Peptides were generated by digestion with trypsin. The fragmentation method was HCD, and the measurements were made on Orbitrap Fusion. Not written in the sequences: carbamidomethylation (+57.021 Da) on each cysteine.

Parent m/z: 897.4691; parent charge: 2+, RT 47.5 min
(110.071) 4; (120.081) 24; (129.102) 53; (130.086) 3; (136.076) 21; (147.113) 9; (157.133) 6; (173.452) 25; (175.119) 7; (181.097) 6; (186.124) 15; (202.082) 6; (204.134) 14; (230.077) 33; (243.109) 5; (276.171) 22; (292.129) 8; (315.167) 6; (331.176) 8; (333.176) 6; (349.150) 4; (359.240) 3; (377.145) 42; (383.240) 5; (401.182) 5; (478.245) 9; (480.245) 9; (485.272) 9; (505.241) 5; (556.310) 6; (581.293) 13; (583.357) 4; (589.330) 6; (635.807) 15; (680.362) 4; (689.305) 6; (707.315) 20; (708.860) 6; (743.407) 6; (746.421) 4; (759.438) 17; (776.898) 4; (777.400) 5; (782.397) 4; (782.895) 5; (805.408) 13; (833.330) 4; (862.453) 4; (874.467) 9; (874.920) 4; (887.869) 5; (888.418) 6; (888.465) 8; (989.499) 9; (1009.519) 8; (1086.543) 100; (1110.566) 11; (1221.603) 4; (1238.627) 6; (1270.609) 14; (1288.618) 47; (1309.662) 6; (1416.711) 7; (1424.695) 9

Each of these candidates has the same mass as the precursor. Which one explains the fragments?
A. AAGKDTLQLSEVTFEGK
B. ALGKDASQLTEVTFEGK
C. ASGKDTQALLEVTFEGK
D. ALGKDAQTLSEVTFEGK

Option D.

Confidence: 0.99
Explained peaks:
147.113  y1 +K
204.134  y2 +G
333.176  y3 +E
480.245  y4 +F
581.293  y5 +T
680.362  y6 +V
1009.519  y9 +LSE
1110.566  y10 +T
1238.627  y11 +Q
1309.662  y12 +A
1424.695  y13 +D
776.898  y14^2 +K
805.408  y15^2 +G
485.272  b5
556.310  b6 +A
129.102  y1-H2O
130.086  y1-NH3
186.124  y2-H2O
315.167  y3-H2O
1221.603  y11-NH3
157.133  a2
888.465  parent-H2O^2
120.081  immonium F
777.400  y14^2+i